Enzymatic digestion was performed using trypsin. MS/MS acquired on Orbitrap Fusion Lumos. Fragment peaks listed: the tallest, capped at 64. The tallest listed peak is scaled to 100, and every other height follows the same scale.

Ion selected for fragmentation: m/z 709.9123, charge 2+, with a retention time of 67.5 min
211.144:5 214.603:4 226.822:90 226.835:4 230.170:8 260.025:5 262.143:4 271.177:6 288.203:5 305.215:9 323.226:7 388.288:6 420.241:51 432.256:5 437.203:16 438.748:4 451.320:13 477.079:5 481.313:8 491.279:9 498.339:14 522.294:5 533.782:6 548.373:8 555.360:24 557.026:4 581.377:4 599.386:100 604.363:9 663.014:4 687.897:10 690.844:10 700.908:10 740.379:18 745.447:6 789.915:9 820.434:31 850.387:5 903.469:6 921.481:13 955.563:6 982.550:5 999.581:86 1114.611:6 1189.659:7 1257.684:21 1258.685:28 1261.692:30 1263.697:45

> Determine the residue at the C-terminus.
R, arginine.

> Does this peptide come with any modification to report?
Yes, record a TMTpro tag on the N-terminus and deamidation on N1.

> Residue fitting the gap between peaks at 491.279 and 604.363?
The interval measures 113.084 and matches leucine or isoleucine (L/I), residue mass 113.084.

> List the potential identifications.
(+304.21)-N(+0.98)AITDTPLLR [almost certain]

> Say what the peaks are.
mz,ion
211.144,internal PL
271.177,y2-NH3
288.203,y2
305.215,whole tag
420.241,b1
481.313,y4-NH3
491.279,b2
498.339,y4
581.377,y5-H2O
599.386,y5
604.363,b3
700.908,parent-H2O 2+
820.434,b5
903.469,b6-H2O
921.481,b6
982.550,y9-NH3
999.581,y9

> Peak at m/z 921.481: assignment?
You are looking at b6 at m/z 921.481, which corresponds to the first 6 residues (NAITDT), charge 1+.

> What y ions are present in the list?
y2, y4, y5 and y9.

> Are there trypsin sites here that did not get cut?
No.